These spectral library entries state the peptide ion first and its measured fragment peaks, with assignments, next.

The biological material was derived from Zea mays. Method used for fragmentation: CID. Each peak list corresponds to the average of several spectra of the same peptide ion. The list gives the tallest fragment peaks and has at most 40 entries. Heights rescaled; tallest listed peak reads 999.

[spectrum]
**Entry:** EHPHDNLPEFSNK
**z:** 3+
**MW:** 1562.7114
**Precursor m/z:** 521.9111
Product m/z;INTENSITY;Ion
267.103;61;b2
348.181;76;y3
356.639;65;b6-18(2+)
361.172;123;y6(2+)
365.641;120;b6(2+)
399.179;56;
399.677;57;
408.188;112;
422.184;85;b7(2+)
464.179;115;internal-PHDN
495.249;156;y4
516.231;77;precursor-17(3+)
532.241;35;
549.267;63;
575.235;37;internal-PEFSN
576.225;36;
606.279;60;y5-18
616.238;78;b5
624.289;227;y5
649.302;132;y11(2+)
702.286;52;a6
703.327;55;y6-18
704.322;73;y6-17
712.270;201;b6-18
721.340;999;y6
730.279;316;b6
815.368;70;a7
825.353;85;b7-18
834.419;52;y7
843.362;189;b7
948.466;36;y8
1063.493;49;y9
How sure: 0.99

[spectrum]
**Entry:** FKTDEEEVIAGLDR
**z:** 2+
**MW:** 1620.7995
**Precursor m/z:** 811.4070
Product m/z;INTENSITY;Ion
276.165;524;b2
377.213;288;b3
460.245;501;y4
492.241;592;b4
531.279;798;y5
621.278;423;b5
644.363;931;y6
697.802;635;
732.310;187;b6-18
737.862;620;y13(2+)
743.431;649;y7
750.320;380;b6
802.390;999;precursor-18(2+)
872.470;624;y8
879.359;364;b7
924.321;306;
947.464;198;
978.428;515;b8
1001.512;570;y9
1020.456;452;
1037.400;343;
1077.477;410;
1091.509;268;b9
1130.555;328;y10
1134.504;669;
1162.547;219;b10
1245.579;370;y11
1297.566;274;
1346.625;775;y12
How sure: 0.99

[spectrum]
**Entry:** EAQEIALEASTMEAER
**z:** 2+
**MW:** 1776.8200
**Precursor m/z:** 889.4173
Product m/z;INTENSITY;Ion
440.172;359;b4-18
458.180;761;b4
504.236;215;y4
543.265;220;a5
553.251;222;b5-18
571.263;790;b5
624.291;430;b6-18
635.277;243;y5
642.300;929;b6
686.337;373;
736.319;331;y6
746.377;297;
756.385;339;
789.370;274;y14(2+)
790.364;136;
823.351;733;y7
836.419;999;
880.409;291;precursor-18(2+)
884.421;445;b8
894.388;841;y8
955.454;250;b9
1023.428;865;y9
1124.457;216;
1136.513;714;y10
1207.544;859;y11
1320.632;233;y12
How sure: 0.99

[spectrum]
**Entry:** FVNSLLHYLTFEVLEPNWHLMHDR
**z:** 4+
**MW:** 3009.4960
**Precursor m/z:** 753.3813
Product m/z;INTENSITY;Ion
283.137;155;
398.176;164;internal-PNW
521.281;166;
558.236;223;y4
585.272;438;
586.310;251;b10-17(2+)
603.279;999;y9(2+)
645.966;177;
647.337;269;
659.295;487;y10-17(2+)
667.801;260;y10(2+)
668.794;390;
668.846;211;
671.315;153;y5
724.341;823;y11(2+)
732.869;223;b12(2+)
773.871;265;y12(2+)
780.381;287;
808.376;317;y6
818.403;176;b20(3+)
836.472;221;
838.392;386;y13(2+)
838.892;457;y13(2+) isotope
855.436;398;
868.094;228;
868.965;377;
870.480;417;
884.106;175;y21(3+)
911.924;470;y14(2+)
916.448;187;
916.769;212;
922.114;609;y22(3+)
924.443;332;
955.145;291;y23(3+)
962.959;214;
1019.005;202;y16(2+)
1019.995;292;
1041.580;207;
1205.568;202;y9
1206.546;233;
How sure: 0.99